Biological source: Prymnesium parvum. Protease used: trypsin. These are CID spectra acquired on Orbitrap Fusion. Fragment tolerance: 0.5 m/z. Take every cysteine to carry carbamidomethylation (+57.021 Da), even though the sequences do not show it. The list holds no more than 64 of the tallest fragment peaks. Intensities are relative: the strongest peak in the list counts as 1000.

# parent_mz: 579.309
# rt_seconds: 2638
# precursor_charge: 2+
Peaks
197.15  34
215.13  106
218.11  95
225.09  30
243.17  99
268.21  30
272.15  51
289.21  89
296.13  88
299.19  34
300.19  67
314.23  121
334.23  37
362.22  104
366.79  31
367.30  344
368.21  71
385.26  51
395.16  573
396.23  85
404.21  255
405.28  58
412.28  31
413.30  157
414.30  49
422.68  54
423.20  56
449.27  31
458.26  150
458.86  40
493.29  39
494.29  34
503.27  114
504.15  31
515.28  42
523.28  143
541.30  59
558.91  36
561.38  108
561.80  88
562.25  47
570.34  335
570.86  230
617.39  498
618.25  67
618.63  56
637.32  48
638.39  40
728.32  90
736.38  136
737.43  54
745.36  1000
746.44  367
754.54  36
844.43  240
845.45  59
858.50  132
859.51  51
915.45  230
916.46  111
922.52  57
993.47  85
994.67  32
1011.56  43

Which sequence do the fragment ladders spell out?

Given a precursor m/z of 579.309 and a charge of 2+, the neutral mass equals 1156.603 Da.

y series from the C-terminal end, starting value H2O + H+ (19.018):
y2 218.11: +199.09 = perhaps A + K/Q (order unknown)
y3 289.21: +71.10 = A
y4 404.21: +115.00 = D
y5 503.27: +99.06 = V
y6 617.39: +114.12 = N
y7 745.36: +127.97 = K/Q
y8 844.43: +99.07 = V
y9 915.45: +71.02 = A
Going from the last y ion to the whole peptide (MH+): 242.16 = perhaps E + L/I, or K/Q + N (order unknown)

Here is the b series, read from the N-terminus and starting from a proton (1.007):
b2 243.17: +242.16 = perhaps E + L/I, or K/Q + N (order unknown)
b3 314.23: +71.06 = A
b4 413.30: +99.07 = V
b5 541.30: +128.00 = K/Q
b7 754.54: +213.24 = perhaps G + R, or N + V (order unknown)

Partial sequence: <242.16>AV(K/Q)NVDA<199.09>.

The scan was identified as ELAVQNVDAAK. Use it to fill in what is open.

EL weighs 242.127, for the gap of 242.16.
AK weighs 199.132, for the gap of 199.09.
Whole peptide: calculated 1156.609 Da, measured 1156.603.

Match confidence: 99%
Fragment annotation: 215.13 a2 | 218.11 y2 | 225.09 b2-H2O | 243.17 b2 | 272.15 y3-NH3 | 289.21 y3 | 296.13 b3-H2O | 314.23 b3 | 385.26 a4 | 395.16 b4-H2O | 396.23 b4-H2O+i | 404.21 y4 | 405.28 y4+i | 413.30 b4 | 414.30 b4+i | 422.68 y8²⁺ | 458.26 y9²⁺ | 503.27 y5 | 504.15 y5+i | 523.28 b5-H2O | 541.30 b5 | 570.34 prec-H2O²⁺ | 617.39 y6 | 618.25 y6+i | 637.32 b6-H2O | 728.32 y7-NH3 | 736.38 b7-H2O | 745.36 y7 | 746.44 y7+i | 754.54 b7 | 844.43 y8 | 845.45 y8+i | 915.45 y9 | 916.46 y9+i | 922.52 b9-H2O | 993.47 b10-H2O | 994.67 b10-H2O+i